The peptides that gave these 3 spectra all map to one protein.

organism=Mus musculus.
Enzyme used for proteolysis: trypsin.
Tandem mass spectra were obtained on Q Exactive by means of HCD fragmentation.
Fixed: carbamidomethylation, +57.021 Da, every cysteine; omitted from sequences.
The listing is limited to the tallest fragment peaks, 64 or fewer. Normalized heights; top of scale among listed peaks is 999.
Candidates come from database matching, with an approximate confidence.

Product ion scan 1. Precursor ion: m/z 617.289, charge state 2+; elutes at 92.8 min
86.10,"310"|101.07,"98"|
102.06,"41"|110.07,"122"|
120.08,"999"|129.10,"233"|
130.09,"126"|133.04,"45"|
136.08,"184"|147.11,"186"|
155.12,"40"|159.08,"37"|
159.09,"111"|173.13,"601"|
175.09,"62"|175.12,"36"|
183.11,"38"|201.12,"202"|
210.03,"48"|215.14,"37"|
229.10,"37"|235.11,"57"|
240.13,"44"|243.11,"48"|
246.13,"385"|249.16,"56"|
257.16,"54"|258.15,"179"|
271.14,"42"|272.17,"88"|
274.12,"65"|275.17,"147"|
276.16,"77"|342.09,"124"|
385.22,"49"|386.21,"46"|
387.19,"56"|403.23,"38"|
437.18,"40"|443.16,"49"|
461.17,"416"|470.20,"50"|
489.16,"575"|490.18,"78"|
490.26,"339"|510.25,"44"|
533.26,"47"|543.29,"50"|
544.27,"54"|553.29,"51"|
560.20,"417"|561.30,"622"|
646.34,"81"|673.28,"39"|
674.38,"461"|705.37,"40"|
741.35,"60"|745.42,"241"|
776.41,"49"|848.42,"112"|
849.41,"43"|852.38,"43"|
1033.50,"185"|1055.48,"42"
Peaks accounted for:
mz,ion
86.10,Imm-L/I
101.07,Imm-Q
120.08,Imm-F
129.10,y1-H2O
130.09,y1-NH3
147.11,y1
159.08,int(AS)
257.16,y2-H2O
258.15,y2-NH3
275.17,y2
342.09,b3
385.22,y3-H2O
386.21,y3-NH3
403.23,y3
461.17,a4
489.16,b4
490.26,y4
543.29,y5-H2O
544.27,y5-NH3
560.20,b5
561.30,y5
673.28,b6
674.38,y6
745.42,y7
Suggested sequence: (-17.03)-QDDFALASQQK (near certain, 99%)

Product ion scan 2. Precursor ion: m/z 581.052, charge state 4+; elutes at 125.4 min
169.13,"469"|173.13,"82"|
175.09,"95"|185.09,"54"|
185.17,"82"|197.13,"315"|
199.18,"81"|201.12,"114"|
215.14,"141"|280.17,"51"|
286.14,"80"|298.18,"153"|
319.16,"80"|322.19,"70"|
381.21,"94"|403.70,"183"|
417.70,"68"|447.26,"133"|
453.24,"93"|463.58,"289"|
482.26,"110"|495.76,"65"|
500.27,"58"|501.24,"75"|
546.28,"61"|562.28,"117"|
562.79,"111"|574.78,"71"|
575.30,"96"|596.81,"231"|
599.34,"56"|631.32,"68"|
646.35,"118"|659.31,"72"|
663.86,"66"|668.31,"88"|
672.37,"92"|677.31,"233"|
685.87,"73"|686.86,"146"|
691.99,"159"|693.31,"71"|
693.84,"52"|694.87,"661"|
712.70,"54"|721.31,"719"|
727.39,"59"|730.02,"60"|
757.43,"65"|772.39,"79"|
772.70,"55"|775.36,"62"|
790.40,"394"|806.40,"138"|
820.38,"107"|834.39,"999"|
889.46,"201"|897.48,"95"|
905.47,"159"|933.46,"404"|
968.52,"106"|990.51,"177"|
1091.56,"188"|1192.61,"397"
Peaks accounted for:
mz,ion
169.13,int(VP-CO)
173.13,int(VT-CO)
197.13,int(VP)
201.12,int(VT)
280.17,int(PVT-H2O)
298.18,int(PVT)
319.16,y3
417.70,b7++
447.26,y4
463.58,y13+++
495.76,y9++
500.27,int(PVTTT)
546.28,y10++
562.28,y5
596.81,y11++
599.34,int(PVTTTV)
646.35,y12++
659.31,y6-H2O
677.31,y6
685.87,y13-H2O++
693.31,a6
694.87,y13++
721.31,b6
772.39,y7-H2O
790.40,y7
806.40,a7
834.39,b7
889.46,y8
905.47,a8
933.46,b8
990.51,y9
1091.56,y10
1192.61,y11
Suggested sequence: GCFRAEIVPVTTTVLDDKGDK (near certain, 99%)

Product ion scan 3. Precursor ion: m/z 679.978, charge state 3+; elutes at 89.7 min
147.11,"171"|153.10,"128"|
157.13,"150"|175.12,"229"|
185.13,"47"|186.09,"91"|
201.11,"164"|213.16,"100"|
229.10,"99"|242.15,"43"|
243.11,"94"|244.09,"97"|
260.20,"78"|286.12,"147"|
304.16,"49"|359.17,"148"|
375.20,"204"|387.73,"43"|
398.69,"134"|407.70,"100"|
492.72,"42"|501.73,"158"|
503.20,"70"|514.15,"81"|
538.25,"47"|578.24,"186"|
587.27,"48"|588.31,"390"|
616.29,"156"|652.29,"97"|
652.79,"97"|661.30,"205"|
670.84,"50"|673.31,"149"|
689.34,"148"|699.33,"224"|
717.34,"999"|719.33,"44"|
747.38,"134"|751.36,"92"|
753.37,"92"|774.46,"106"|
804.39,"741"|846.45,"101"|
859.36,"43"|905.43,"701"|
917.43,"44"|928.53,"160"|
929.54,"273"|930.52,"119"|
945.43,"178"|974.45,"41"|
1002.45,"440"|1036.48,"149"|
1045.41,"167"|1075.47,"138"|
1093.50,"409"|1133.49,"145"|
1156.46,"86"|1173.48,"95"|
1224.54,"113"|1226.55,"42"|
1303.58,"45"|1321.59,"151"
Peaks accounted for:
mz,ion
175.12,y1
201.11,int(PM-CO)
229.10,int(PM)
244.09,int(EN)
286.12,int(PMG)
304.16,y2
359.17,b6++
375.20,y3
398.69,b7-H2O++
407.70,b7++
492.72,b9-H2O++
501.73,b9++
503.20,b4
538.25,y10-H2O++
588.31,y5
616.29,b5
652.79,y12-NH3++
661.30,b12++
689.34,a6
699.33,b6-H2O
717.34,b6
804.39,y7
905.43,y8
917.43,a8
945.43,b8
1002.45,b9
1036.48,y9
1093.50,y10
1133.49,b10
1224.54,y11
Suggested sequence: ARDCLTPMGMTSENVAER (near certain, 99%)

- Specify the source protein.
  3-ketoacyl-CoA thiolase A, peroxisomal (Acaa1a, Q921H8).

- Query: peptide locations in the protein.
  ARDCLTPMGMTSENVAER (174-191), QDDFALASQQK (199-209), GCFRAEIVPVTTTVLDDKGDK (217-237).

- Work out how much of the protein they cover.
  50 of its 424 residues (12%).